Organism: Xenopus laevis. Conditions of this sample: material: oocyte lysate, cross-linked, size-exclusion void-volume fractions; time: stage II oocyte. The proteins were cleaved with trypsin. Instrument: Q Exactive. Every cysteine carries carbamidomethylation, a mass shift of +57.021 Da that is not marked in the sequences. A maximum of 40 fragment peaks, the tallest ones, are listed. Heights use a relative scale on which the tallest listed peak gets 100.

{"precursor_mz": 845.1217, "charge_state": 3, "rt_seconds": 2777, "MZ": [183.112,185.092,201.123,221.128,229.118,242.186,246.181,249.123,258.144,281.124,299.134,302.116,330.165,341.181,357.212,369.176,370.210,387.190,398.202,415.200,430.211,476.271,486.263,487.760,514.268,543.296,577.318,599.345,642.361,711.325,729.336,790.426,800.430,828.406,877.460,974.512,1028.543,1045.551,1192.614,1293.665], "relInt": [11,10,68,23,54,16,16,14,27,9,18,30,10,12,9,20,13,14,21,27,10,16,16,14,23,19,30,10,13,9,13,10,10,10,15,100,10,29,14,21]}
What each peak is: {"y(2)": 246.181, "y(4)": 476.271, "y(5)": 577.318, "y(7)": 790.426, "y(8)": 877.460, "y(9)": 974.512, "y(9)++": 487.760, "y(10)": 1045.551, "y(11)": 1192.614, "y(12)": 1293.665, "b(2)": 229.118, "b(3)": 330.165, "b(4)": 387.190, "b(10)": 1028.543, "y(3)-H2O": 357.212, "y(10)-H2O++": 514.268, "b(4)-H2O": 369.176, "a(2)": 201.123, "internal PS": 185.092, "internal TF-CO": 221.128, "internal LK": 242.186, "internal TF": 249.123, "internal TGV": 258.144, "internal PSN-H2O": 281.124, "internal PSN": 299.134, "internal PGM(ox)": 302.116, "internal PSNV": 398.202, "internal PGM(ox)I": 415.200, "internal KPGM(ox)": 430.211}
Assignment: VETGVLKPGM(ox)IVTFAPSNVTTEVK (confidence 95%)
Modified residues: oxidation on M10; Intensity explained: 83%; Bond coverage: 13 of 23; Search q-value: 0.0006; Observed mass: 2532.343 Da